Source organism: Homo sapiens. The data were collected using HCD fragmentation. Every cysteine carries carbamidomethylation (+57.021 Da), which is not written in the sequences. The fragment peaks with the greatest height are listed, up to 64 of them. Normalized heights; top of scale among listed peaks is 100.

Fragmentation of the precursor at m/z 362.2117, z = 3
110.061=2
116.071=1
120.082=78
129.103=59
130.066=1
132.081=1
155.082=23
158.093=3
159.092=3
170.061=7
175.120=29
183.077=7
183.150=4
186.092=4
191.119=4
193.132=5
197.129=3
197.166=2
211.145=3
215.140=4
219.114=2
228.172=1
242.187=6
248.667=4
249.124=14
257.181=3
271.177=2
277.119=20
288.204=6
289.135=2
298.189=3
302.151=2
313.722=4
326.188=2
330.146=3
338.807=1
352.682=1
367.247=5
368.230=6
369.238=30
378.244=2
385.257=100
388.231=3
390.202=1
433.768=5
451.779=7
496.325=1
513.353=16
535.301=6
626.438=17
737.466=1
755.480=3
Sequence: (pyro)-QAFELKPLR (prob. 99%)
From protein: Zinc finger C3H1 domain-containing protein (ZFC3H1, O60293) | Position in protein: 297-305 | Order not shown by the fragments: Q1-A2
Peaks accounted for: Imm-F 120.082; a2 155.082; y1-NH3 158.093; y1 175.120; b2 183.077; int(PL-CO) 183.150; int(AF-CO) 191.119; y3^2 193.132; int(PL) 211.145; int(AF) 219.114; int(LK) 242.187; y4-NH3^2 248.667; int(FE-CO) 249.124; y4^2 257.181; y2-NH3 271.177; int(FE) 277.119; y2 288.204; a3 302.151; y5^2 313.722; b3 330.146; y3-H2O 367.247; y3-NH3 368.230; y6-H2O^2 369.238; y6^2 378.244; y3 385.257; int(FEL) 390.202; y7^2 451.779; y4-NH3 496.325; y4 513.353; y5 626.438; y6-H2O 737.466; y6 755.480